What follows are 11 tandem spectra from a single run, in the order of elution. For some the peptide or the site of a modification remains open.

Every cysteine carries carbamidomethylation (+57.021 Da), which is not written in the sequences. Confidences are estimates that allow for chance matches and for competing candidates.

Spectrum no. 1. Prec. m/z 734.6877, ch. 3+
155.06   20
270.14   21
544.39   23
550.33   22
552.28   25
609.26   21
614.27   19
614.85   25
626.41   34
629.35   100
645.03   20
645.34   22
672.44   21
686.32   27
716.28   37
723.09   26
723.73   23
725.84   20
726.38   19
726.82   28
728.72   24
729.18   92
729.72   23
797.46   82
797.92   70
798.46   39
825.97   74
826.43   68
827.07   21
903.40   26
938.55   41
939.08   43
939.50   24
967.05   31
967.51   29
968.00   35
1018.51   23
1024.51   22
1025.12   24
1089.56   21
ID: GPDGPQGPPGDKGPTGDKGPAGDK (prob. 90%)
Mods: none; Calculated monoisotopic mass: 2201.0349 Da; Matched intensity: 46%
Peak identities: 629.35 b14++, 797.46 y17++, 825.97 y18++, 938.55 y20++, 626.41 y20+++, 967.05 y21++, 686.32 b23+++, 552.28 b6 or b12++, 728.72 precursor-H2O+++, 544.39 y6, 550.33 y12++, 645.34 y21+++, 1024.51 y22++ or y11-H2O, 270.14 b3, 672.44 y7, 609.26 b7, 155.06 b2, 614.27 y13++

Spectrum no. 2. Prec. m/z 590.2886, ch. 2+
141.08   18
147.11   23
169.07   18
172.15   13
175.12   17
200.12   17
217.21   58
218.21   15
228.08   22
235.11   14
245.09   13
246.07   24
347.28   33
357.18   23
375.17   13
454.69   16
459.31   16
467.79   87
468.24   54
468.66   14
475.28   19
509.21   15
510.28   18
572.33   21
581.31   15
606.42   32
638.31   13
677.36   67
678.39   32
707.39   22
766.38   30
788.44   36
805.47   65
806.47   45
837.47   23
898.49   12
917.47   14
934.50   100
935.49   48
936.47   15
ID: SGTEQAMQSIK (prob. 99%)
Mods: none; Calculated monoisotopic mass: 1178.5601 Da; Matched intensity: 57%
Peak identities: 934.50 y8, 467.79 y8++, 677.36 y6, 805.47 y7, 935.49 y8 13C, 788.44 y7-NH3, 347.28 y3, 678.39 y6 13C, 606.42 y5, 246.07 b3, 357.18 b4-H2O, 147.11 y1, 228.08 b3-H2O, 475.28 y4, 581.31 precursor-H2O++, 917.47 y8-NH3, 375.17 b4

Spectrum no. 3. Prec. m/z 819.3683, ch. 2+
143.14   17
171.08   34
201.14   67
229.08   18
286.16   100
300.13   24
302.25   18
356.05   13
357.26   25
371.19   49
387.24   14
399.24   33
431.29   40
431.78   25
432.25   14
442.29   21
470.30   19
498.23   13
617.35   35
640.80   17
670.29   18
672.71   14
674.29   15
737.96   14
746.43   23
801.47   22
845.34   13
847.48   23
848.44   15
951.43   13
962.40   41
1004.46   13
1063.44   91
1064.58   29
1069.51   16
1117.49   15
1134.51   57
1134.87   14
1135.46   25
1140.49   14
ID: VGCMGEVSPYHVM(+15.99)R (prob. 45%); VGCM(+15.99)GEVSPYHVMR (prob. 15%); other (prob. 40%)
Peak identities under the best match: 801.47 y6-NH3, 1004.46 y8

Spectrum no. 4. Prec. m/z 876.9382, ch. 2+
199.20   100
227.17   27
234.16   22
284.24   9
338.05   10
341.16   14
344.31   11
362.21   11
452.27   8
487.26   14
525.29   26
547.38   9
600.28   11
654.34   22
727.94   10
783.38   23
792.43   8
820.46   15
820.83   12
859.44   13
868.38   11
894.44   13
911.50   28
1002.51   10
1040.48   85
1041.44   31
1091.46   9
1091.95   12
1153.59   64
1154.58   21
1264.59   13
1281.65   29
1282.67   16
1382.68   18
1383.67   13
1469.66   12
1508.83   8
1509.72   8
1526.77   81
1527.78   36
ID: IIGSTQLEQEEYQSK (prob. 99%)
Mods: none; Calculated monoisotopic mass: 1751.8578 Da; Matched intensity: 84%
Peak identities: 199.20 a2, 1040.48 y8, 1526.77 y13, 1153.59 y9, 1527.78 y13 13C, 1041.44 y8 13C, 1281.65 y10, 911.50 y7, 227.17 b2, 525.29 y4, 783.38 y6, 234.16 y2, 654.34 y5, 1154.58 y9 13C, 1382.68 y11, 1282.67 y10 13C, 820.46 y14++, 1264.59 y10-NH3, 1383.67 y11 13C, 894.44 y7-NH3, 1469.66 y12, 600.28 b6, 362.21 y3, 344.31 y3-H2O, 284.24 b3, 1509.72 y13-NH3, 1508.83 y13-H2O

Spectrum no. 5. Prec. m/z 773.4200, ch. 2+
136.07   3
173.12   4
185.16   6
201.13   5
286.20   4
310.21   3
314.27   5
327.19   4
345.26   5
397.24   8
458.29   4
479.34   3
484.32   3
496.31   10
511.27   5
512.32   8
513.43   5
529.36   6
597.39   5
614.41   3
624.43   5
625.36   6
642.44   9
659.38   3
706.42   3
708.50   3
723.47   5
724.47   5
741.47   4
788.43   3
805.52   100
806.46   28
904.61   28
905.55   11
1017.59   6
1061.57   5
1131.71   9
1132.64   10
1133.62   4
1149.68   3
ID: LATENLVPGNQVYK (prob. 99%)
Mods: none; Calculated monoisotopic mass: 1544.8199 Da; Matched intensity: 77%
Peak identities: 805.52 y7, 904.61 y8, 806.46 y7 13C, 905.55 y8 13C, 1131.71 y10, 642.44 b6, 512.32 b5-NH3, 397.24 b4-H2O, 1017.59 y9, 529.36 b5, 185.16 b2, 625.36 b6-NH3, 624.43 b6-H2O, 724.47 b7-NH3, 723.47 b7-H2O, 511.27 b5-H2O, 741.47 b7, 286.20 b3, 310.21 y2, 708.50 y6, 136.07 imm. Y, 788.43 y7-NH3, 614.41 a6

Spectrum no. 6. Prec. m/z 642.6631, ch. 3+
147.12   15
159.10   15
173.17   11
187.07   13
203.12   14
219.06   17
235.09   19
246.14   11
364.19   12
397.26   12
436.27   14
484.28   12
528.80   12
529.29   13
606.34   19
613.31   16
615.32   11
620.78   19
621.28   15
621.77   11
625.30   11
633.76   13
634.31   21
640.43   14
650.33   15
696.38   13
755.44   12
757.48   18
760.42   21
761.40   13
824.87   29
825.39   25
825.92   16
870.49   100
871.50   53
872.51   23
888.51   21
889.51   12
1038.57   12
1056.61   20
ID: LREQDLDPAQFTDHLK (prob. 99%)
Mods: none; Calculated monoisotopic mass: 1924.9643 Da; Matched intensity: 46%
Peak identities: 870.49 b7, 871.50 b7 13C, 760.42 y6, 888.51 y7, 1056.61 y9, 613.31 y5, 147.12 y1, 761.40 y6 13C, 755.44 b6, 889.51 y7 13C, 397.26 y3, 528.80 y9++, 1038.57 b9, 484.28 b8++, 625.30 b5-NH3

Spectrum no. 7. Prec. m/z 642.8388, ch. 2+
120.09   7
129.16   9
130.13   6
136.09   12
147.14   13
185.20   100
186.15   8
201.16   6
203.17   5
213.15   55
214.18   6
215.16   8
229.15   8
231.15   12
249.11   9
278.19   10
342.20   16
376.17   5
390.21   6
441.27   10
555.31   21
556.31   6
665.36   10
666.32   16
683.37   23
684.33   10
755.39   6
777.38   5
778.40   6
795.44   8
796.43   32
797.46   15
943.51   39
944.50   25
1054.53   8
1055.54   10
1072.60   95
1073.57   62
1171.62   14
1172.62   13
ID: IVEFIQNYMK (prob. 99%)
Mods: none; Calculated monoisotopic mass: 1283.6584 Da; Matched intensity: 87%
Peak identities: 185.20 a2, 1072.60 y8, 1073.57 y8 13C, 213.15 b2, 943.51 y7, 796.43 y6, 944.50 y7 13C, 683.37 y5, 555.31 y4, 666.32 y5-NH3, 342.20 b3, 797.46 y6 13C, 1171.62 y9, 147.14 y1, 1172.62 y9 13C, 136.09 imm. Y, 665.36 y5-H2O, 278.19 y2, 1055.54 y8-NH3, 441.27 y3, 684.33 y5 13C, 129.16 y1-H2O, 1054.53 y8-H2O, 120.09 imm. F, 778.40 y6-H2O, 556.31 y4 13C

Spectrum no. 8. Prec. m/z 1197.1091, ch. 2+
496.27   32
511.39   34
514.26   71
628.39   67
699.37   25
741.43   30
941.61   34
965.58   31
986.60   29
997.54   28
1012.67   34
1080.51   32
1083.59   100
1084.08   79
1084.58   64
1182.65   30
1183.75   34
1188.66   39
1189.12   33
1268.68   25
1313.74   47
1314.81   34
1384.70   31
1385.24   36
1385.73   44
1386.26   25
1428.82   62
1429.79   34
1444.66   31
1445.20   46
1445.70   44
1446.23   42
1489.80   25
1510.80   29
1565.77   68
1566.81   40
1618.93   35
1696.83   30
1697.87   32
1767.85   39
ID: AGVPTSLAMHDMGLATVINPQNR (prob. 99%)
Mods: none; Calculated monoisotopic mass: 2392.1991 Da; Matched intensity: 54%
Peak identities: 1083.59 y20++, 514.26 y4, 1565.77 y14, 628.39 y5, 1428.82 y13, 1313.74 y12, 1566.81 y14 13C, 1767.85 y16, 1012.67 y9, 941.61 y8, 1429.79 y13 13C, 1314.81 y12 13C, 1697.87 y15 13C, 496.27 y4-H2O, 1080.51 b11, 965.58 b10, 741.43 y6, 1696.83 y15, 1182.65 y11, 1268.68 b13

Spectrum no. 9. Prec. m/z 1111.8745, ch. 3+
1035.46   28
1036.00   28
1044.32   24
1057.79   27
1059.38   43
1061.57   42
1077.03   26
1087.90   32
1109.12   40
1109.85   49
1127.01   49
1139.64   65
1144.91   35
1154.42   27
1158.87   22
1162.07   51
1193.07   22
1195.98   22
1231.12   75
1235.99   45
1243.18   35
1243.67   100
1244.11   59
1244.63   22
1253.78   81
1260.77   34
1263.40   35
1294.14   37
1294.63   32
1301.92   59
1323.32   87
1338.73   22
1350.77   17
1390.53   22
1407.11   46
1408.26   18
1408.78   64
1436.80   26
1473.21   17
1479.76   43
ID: VSGFEDLTPVQVEEAKDDLLECIEADGINK (prob. 60%); other (prob. 40%)
Peak identities: 1144.91 y20++, 1243.18 y22++, 1294.63 b23++

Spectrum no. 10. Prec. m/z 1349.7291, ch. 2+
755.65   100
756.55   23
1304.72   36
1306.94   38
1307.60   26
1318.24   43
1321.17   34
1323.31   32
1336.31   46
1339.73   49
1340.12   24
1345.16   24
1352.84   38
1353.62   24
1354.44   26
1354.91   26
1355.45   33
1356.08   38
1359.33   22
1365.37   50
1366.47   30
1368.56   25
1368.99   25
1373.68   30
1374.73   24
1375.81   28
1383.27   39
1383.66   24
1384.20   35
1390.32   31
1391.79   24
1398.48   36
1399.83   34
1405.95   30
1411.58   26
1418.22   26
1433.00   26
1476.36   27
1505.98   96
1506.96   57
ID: GLNDLGFEEAFPIQEAVIPVLLTGR (prob. 60%); other (prob. 40%)
Peak identities: 755.65 y7, 1505.98 y14, 1506.96 y14 13C, 1321.17 y24++, 1391.79 y13-NH3, 756.55 y7 13C

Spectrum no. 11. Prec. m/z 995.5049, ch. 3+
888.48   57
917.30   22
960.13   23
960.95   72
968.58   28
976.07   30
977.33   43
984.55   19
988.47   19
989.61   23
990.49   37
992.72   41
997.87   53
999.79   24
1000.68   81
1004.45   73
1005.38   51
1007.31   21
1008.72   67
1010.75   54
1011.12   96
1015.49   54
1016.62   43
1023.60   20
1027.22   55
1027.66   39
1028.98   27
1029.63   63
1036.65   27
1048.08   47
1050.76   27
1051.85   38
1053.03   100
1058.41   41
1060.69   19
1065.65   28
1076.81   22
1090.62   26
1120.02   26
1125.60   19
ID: TQLFNELDSLLVETYQTTPTLIDDSK (prob. 60%); other (prob. 40%)
Peak identities: 888.48 y8, 1090.62 y10

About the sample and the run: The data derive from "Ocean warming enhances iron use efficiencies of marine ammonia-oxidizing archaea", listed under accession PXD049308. The biological source of the sample is Nitrosopumilus maritimus SCM1. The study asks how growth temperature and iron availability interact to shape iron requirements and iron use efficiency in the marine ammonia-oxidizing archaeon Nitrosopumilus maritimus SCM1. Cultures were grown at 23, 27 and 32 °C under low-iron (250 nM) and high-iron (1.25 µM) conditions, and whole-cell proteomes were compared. Digestion: trypsin. Run on Orbitrap Fusion. Fragment m/z values are accurate only to about 0.5.